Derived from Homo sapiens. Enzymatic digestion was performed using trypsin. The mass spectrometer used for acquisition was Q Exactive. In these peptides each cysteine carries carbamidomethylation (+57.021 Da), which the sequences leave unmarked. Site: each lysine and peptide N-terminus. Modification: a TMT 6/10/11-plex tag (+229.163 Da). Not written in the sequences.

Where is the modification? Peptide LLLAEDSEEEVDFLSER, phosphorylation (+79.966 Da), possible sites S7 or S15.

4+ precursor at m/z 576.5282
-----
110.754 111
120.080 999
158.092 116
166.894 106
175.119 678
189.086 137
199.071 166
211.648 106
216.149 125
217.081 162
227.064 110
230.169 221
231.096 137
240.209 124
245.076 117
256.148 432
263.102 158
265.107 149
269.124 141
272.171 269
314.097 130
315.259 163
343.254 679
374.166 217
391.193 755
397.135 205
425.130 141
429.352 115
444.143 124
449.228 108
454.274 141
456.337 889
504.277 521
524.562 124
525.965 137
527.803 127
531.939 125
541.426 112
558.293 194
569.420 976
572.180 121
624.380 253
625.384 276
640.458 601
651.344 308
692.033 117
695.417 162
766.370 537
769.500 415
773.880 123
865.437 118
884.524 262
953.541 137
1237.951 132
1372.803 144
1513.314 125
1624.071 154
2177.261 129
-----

The modification must be on S7, not on S15, to fit y3 at 391.193, y4 at 504.277 and y6 at 766.370. Modified at S7: LLLAEDS(ph)EEEVDFLSER.

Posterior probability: 99%
Marked peaks: imm. F = 120.080, y1-NH3 = 158.092, y1 = 175.119, int(SE-CO) = 189.086, int(SE-H2O) = 199.071, int(SE) = 217.081, int(ED-H2O) = 227.064, tag ion = 230.169, int(ED) = 245.076, int(DF) = 263.102, a1 = 315.259, b1 = 343.254, y3-NH3 = 374.166, y3 = 391.193, b2 = 456.337, y4 = 504.277, a3 = 541.426, b3 = 569.420, b4 = 640.458, y5 = 651.344, y6 = 766.370, b5 = 769.500, y7 = 865.437, b6 = 884.524, b7-H3PO4 = 953.541